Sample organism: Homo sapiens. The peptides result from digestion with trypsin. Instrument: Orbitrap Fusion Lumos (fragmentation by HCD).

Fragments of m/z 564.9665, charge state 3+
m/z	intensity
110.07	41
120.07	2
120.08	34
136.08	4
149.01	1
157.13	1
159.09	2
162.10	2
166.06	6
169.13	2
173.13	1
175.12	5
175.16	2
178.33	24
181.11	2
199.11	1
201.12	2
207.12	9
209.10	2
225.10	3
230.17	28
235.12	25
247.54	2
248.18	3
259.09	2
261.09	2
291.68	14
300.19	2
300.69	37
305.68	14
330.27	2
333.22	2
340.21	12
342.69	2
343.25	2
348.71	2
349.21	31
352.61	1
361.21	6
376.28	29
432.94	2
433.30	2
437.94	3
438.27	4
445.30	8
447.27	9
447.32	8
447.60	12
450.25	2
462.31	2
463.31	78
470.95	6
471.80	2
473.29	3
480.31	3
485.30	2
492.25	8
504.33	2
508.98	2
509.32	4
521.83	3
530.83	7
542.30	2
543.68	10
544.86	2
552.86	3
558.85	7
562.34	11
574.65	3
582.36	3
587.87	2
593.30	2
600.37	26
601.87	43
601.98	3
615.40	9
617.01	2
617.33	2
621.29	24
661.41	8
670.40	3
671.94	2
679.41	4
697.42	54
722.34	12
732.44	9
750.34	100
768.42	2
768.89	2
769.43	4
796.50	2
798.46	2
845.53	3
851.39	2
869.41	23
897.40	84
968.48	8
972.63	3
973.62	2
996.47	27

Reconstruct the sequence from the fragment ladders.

From precursor m/z 564.9665 and charge 3+, the neutral mass comes to 1691.878 Da.

y series from the C-terminal end, starting value H2O + H+ (19.018):
y1 376.28: +357.26 = K(+229.16)
y2 463.31: +87.03 = S
y3 600.37: +137.06 = H
y4 697.42: +97.05 = P
Final y -> MH+: 995.46 = a gap (residues unknown)

Take a proton (1.007) as the start and read the b series from the N-terminus:
b1 361.21: +360.20 = M with the terminal +229.16
b2 492.25: +131.04 = M
b3 621.29: +129.04 = E
b4 750.34: +129.05 = E
b5 897.40: +147.06 = F
b6 996.47: +99.07 = V

The match is the peptide (+229.16)-MMEEFVPHSK(+229.16). Its calculated mass is 1691.878 Da.

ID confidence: near certain, 99%
Peak identities:
imm. H	110.07
imm. F	120.08
PH-CO internal	207.12
HS internal	225.10
whole tag	230.17
PH internal	235.12
EE internal	259.09
ME internal	261.09
y3-H2O^2	291.68
y3^2	300.69
a1	333.22
y4-H2O^2	340.21
y4^2	349.21
b1	361.21
y1	376.28
y2-H2O	445.30
y2	463.31
b2	492.25
y3-H2O	582.36
a3	593.30
y3	600.37
b3	621.29
y4-H2O	679.41
y4	697.42
a4	722.34
b4	750.34
a5	869.41
b5	897.40
a6	968.48
b6	996.47